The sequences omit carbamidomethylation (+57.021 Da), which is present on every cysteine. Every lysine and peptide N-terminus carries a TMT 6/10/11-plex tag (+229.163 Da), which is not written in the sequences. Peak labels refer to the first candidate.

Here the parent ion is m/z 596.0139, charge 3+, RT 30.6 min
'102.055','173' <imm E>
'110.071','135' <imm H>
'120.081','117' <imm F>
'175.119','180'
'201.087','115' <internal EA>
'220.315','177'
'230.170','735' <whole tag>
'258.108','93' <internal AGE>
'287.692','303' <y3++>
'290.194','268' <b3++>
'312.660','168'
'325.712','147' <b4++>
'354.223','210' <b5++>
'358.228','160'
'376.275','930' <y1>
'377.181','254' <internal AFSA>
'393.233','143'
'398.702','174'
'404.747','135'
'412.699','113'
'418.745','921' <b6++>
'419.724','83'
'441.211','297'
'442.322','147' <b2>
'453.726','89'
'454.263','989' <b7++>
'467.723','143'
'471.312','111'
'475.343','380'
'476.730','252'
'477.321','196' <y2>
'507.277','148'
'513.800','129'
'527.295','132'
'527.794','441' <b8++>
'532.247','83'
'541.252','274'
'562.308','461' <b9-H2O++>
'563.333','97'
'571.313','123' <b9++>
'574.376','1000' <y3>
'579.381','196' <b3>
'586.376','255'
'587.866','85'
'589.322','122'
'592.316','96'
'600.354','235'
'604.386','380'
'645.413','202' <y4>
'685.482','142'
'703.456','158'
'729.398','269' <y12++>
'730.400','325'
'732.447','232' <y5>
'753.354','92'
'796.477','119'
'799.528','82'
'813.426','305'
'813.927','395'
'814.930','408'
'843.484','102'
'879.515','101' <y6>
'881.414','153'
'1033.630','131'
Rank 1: VLHAGEAFSAPTK
Reliability: confident, 99%
Alternatives: -
PTMs: only the fixed ones
Formula: C76[13C]8H134N18[15N]2O22
Cleavages seen: 12 of 12
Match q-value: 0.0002
Neutral mass: 1785.020 Da
Order taken from the database: none

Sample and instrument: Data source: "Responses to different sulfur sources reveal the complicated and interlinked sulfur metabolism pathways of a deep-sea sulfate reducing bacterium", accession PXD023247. Sample from Oceanidesulfovibrio marinus. The sample: run type: fraction series; strain: CS1; material: cells. Enzymatic digestion was performed using trypsin. Data were collected with HCD fragmentation on Q Exactive Plus.